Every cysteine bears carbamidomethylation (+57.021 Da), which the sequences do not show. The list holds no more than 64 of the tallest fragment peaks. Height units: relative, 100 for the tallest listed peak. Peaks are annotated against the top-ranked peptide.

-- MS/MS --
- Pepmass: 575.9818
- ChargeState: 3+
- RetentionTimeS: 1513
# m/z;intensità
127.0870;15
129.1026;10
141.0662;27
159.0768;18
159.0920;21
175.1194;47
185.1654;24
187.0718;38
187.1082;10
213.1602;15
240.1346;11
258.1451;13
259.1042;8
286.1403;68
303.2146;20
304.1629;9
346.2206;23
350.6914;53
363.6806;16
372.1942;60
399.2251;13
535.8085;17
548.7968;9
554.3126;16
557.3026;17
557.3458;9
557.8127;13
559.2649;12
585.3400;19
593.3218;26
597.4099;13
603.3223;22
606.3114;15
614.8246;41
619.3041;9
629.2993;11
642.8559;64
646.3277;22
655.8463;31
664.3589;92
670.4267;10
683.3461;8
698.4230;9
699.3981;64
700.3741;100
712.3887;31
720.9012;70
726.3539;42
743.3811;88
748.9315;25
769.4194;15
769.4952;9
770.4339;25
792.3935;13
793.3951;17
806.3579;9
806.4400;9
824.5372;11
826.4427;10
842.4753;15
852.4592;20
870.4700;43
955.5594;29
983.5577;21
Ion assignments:
175.1194  y1
346.2206  y2
646.3277  y5
743.3811  y6
372.1942  y6²⁺
614.8246  y10²⁺
664.3589  y11²⁺
720.9012  y12²⁺
770.4339  y13²⁺
187.0718  b2
286.1403  b3
399.2251  b4
769.4194  b7
870.4700  b8
983.5577  b9
629.2993  y5-NH3
726.3539  y6-NH3
363.6806  y6-NH3²⁺
548.7968  y9-NH3²⁺
606.3114  y10-NH3²⁺
655.8463  y11-NH3²⁺
712.3887  y12-NH3²⁺
852.4592  b8-H2O
159.0768  a2
258.1451  a3
842.4753  a8
955.5594  a9
185.1654  internal VL-CO
213.1602  internal VL
Top candidate: ADVLVDRTIPGNEK[Carbamyl]R
Estimated probability: 90%
Lower-ranked matches: n/a
Elemental formula: C72H124N24O25
Monoisotopic mass: 1724.9169 Da
Precursor error: +3.8 ppm
Matched intensity: 57%
Protein match: Plastocyanin-like domain-containing protein (NITINOP_0723, A0A0S4KVS0)
Residues: 1365-1379
Protein's organism: Candidatus Nitrospira
Residues whose order the peaks leave open: A1-D2, D6-R7, G11-E13

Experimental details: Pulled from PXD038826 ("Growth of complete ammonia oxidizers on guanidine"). Sampled organism(s): Candidatus Nitrospira inopinata. Cleaved with trypsin. The spectra come from Q Exactive HF, and fragmentation was by HCD.